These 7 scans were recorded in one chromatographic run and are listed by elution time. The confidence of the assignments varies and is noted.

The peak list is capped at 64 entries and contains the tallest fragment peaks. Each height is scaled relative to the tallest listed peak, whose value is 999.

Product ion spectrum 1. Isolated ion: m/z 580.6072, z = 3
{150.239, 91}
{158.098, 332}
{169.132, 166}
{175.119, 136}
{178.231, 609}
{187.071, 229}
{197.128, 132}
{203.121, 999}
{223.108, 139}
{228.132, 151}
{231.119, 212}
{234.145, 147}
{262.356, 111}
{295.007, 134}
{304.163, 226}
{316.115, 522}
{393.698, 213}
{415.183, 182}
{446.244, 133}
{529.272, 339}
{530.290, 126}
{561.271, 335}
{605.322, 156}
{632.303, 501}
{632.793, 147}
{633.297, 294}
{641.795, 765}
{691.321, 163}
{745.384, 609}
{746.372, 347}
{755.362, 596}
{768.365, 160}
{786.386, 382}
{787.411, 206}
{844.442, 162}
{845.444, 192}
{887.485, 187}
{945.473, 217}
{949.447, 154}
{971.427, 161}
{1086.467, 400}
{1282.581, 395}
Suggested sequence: MVGAVPVDGYQHTESK + a sodium ion in place of a proton (+21.982 Da) (site open)
Estimated confidence: possible, 40%
Fragment ions: 234.145 = y2, 971.427 = y8, 1086.467 = y9, 1282.581 = y11, 641.795 = y11^2+, 691.321 = y12^2+, 755.362 = y14^2+, 231.119 = b2, 632.793 = y11-H2O^2+, 203.121 = a2

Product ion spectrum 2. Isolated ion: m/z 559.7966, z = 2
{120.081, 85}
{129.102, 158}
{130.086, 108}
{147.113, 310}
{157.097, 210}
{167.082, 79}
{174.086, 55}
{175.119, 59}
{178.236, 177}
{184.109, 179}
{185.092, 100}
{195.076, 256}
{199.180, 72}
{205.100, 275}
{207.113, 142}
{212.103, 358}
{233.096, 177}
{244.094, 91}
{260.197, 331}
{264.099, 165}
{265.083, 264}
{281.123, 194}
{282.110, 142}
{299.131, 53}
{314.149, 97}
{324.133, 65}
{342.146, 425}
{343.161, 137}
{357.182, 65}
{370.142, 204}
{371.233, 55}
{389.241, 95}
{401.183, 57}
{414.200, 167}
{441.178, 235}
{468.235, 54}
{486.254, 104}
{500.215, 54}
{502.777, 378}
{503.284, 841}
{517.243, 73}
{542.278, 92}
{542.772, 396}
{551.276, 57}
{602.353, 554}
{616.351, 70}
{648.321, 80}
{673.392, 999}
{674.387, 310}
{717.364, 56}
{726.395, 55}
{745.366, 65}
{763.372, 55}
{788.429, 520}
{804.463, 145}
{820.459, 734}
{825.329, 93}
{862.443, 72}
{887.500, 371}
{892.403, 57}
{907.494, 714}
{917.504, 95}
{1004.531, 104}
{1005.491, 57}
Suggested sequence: NPSFAVNE(me)VK
Estimated confidence: possible, 50%
Fragment ions: 147.113 = y1, 389.241 = y3, 503.284 = y4, 602.353 = y5, 673.392 = y6, 820.459 = y7, 907.494 = y8, 1004.531 = y9, 502.777 = y9^2+, 212.103 = b2, 299.131 = b3, 517.243 = b5, 129.102 = y1-H2O, 130.086 = y1-NH3, 371.233 = y3-H2O, 486.254 = y4-NH3, 195.076 = b2-NH3, 281.123 = b3-H2O, 282.110 = b3-NH3, 500.215 = b5-NH3, 184.109 = a2, 551.276 = precursor-NH3^2+, 157.097 = int. PS-CO, 167.082 = int. PS-H2O, 185.092 = int. PS, 120.081 = imm. F

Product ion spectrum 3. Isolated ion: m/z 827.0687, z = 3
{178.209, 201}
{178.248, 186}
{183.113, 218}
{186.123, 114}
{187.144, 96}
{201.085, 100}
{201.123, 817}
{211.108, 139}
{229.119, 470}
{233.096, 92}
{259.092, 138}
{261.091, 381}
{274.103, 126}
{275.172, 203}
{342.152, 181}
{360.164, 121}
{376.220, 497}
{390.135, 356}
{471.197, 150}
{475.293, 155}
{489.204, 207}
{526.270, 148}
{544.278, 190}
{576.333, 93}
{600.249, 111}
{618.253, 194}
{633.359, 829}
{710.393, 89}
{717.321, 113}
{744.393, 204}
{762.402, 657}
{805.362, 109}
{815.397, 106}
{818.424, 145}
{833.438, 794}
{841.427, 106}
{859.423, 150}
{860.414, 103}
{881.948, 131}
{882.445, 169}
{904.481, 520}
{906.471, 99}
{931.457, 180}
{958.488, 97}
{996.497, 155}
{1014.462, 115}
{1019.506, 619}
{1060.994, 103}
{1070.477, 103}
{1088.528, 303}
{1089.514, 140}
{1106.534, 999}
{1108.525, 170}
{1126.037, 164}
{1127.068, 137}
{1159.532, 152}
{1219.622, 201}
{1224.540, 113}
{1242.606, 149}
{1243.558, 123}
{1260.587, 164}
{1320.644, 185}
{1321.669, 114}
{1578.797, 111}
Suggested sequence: EVM(ox)EEVGVEGATLVDAAEGTVTGAK at M+1
Estimated confidence: probable, 90%
Protein: Uncharacterized protein (I4F81_007853, A0ACC3C546)
Location: 250-274
Order taken from the database: E1-V2, M3-V14, G23-K25
Fragment ions: 275.172 = y3, 376.220 = y4, 475.293 = y5, 576.333 = y6, 633.359 = y7, 762.402 = y8, 833.438 = y9, 904.481 = y10, 1019.506 = y11, 229.119 = b2, 744.393 = y8-H2O, 211.108 = b2-H2O, 201.123 = a2, 259.092 = int. EE

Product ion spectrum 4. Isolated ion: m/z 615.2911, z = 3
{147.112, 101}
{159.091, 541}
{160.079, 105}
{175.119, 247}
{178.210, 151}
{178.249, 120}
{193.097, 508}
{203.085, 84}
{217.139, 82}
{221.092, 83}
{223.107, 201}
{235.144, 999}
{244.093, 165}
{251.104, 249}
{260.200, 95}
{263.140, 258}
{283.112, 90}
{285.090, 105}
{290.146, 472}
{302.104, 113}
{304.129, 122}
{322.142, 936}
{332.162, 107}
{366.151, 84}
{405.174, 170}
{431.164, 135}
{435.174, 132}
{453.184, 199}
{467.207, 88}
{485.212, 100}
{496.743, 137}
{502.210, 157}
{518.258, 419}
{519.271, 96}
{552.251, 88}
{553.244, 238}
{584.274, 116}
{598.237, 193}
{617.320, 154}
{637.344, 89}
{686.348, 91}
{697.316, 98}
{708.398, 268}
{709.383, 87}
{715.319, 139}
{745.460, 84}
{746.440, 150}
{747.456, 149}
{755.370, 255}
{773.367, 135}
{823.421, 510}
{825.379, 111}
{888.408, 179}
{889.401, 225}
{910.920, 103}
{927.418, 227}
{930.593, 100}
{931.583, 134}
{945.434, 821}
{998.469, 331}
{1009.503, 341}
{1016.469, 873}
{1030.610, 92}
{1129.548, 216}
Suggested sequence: YVSYAMIAGDSS(-h2o)VLDDR
Estimated confidence: likely, 80%
Other candidates: YVSYAMIAGDS(-h2o)SVLDDR (unlikely, 10%)
Fragment ions for the first candidate: 175.119 = y1, 290.146 = y2, 405.174 = y3, 518.258 = y4, 617.320 = y5, 686.348 = y6, 888.408 = y8, 945.434 = y9, 1016.469 = y10, 1129.548 = y11, 263.140 = b2, 584.274 = b5, 715.319 = b6, 755.370 = y7-H2O, 927.418 = y9-H2O, 998.469 = y10-H2O, 332.162 = b3-H2O, 235.144 = a2, 203.085 = int. AM, 223.107 = int. SY-CO, 244.093 = int. AGD, 251.104 = int. SY, 304.129 = int. SYA-H2O, 322.142 = int. SYA, 366.151 = int. YAM, 453.184 = int. SYAM

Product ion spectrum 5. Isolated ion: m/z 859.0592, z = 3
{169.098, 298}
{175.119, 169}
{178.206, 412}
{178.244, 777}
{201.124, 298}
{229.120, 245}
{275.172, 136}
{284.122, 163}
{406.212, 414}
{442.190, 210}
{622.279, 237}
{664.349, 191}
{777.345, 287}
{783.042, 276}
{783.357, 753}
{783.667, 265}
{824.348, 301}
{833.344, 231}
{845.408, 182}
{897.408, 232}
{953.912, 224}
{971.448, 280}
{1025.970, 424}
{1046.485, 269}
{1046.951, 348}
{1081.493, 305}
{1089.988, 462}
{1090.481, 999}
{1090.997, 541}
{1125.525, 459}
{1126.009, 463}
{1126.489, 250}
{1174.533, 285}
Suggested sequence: IDPASGEIAGVFVSEQLSDTDMGAK plus a potassium ion in place of a proton (+37.956 Da), site not determined
Estimated confidence: possible, 40%
Fragment ions: 275.172 = y3, 406.212 = y4, 622.279 = y6, 824.348 = y8, 1046.485 = y20^2+, 1089.988 = y21^2+, 1125.525 = y22^2+, 229.120 = b2, 201.124 = a2, 1090.481 = y21^2+ M+1

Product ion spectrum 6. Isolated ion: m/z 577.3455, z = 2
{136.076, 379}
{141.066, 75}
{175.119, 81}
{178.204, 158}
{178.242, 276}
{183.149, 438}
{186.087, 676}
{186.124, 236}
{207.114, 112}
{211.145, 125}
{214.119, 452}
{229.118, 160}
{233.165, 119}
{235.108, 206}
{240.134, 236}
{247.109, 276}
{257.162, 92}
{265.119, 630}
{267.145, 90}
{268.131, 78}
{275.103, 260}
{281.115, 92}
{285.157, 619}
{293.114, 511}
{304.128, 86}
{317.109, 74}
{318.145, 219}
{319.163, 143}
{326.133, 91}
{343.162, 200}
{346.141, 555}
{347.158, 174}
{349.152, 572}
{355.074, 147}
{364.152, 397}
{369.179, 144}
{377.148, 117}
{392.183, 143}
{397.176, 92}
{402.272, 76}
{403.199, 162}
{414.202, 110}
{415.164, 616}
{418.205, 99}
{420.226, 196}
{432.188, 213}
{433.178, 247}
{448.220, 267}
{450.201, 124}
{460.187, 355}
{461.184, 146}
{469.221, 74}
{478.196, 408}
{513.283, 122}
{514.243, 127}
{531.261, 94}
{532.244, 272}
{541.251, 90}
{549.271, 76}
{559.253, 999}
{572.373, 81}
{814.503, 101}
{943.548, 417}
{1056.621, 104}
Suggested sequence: PIEEIGLVGVK
Estimated confidence: likely, 70%
Fragment ions: 402.272 = y4, 572.373 = y6, 814.503 = y8, 943.548 = y9, 1056.621 = y10, 211.145 = b2, 469.221 = b4, 183.149 = a2

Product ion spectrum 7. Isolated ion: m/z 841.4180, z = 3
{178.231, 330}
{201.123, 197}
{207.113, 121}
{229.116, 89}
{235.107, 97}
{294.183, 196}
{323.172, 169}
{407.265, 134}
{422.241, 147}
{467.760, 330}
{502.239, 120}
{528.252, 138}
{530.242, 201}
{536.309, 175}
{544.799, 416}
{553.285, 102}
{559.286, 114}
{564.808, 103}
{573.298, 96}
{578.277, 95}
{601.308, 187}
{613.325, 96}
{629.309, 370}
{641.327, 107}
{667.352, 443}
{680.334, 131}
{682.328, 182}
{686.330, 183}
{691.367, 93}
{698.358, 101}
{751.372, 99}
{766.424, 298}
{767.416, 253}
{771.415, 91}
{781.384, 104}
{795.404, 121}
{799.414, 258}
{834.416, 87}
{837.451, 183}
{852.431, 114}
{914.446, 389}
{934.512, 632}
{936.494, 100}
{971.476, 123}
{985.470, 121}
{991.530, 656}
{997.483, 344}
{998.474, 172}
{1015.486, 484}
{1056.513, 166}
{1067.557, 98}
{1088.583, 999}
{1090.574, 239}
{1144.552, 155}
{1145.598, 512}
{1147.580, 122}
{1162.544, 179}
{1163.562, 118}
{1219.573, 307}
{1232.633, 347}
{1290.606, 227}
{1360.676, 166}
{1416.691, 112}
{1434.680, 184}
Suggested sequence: not identified

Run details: Derived from Pyropia haitanensis. The digesting enzyme was trypsin. Fragmentation by HCD; spectra measured on Orbitrap Fusion Lumos.